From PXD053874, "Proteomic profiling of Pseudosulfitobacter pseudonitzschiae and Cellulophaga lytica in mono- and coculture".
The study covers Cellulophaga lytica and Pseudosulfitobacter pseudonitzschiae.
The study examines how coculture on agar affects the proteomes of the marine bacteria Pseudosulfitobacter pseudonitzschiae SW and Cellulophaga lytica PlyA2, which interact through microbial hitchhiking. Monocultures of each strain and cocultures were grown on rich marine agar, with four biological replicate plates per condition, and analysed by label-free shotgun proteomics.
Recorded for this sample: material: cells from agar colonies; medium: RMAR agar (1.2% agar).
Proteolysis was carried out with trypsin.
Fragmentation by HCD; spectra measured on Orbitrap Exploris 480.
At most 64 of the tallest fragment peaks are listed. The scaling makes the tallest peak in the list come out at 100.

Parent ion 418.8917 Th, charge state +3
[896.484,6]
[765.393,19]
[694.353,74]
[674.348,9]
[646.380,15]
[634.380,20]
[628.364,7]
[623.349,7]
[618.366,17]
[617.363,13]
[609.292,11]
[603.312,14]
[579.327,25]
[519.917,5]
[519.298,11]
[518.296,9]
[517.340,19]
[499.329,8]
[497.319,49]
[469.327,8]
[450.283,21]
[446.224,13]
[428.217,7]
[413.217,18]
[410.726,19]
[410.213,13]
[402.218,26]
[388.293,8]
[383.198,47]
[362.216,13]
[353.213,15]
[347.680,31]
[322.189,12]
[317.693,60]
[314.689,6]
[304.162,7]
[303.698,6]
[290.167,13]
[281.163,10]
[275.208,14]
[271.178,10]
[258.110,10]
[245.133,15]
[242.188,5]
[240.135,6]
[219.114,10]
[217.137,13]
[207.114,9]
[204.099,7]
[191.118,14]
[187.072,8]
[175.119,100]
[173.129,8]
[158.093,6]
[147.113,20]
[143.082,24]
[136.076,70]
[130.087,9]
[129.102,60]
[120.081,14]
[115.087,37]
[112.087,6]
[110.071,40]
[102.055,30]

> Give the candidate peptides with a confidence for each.
#1 KETSYEEIKK - 99%

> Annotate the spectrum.
mz,ion
136.076,imm. Y
129.102,y1-H2O
102.055,imm. E
147.113,y1
517.340,y4
413.217,precursor-NH3 3+
646.380,y5
275.208,y2
446.224,b4
609.292,b5
130.087,y1-NH3
499.329,y4-H2O
388.293,y3
428.217,b4-H2O
628.364,y5-H2O
240.135,b2-H2O
896.484,y7
314.689,y5-H2O 2+

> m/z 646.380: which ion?
You are looking at y5 at m/z 646.380, which corresponds to the last 5 residues (EEIKK), charge 1+.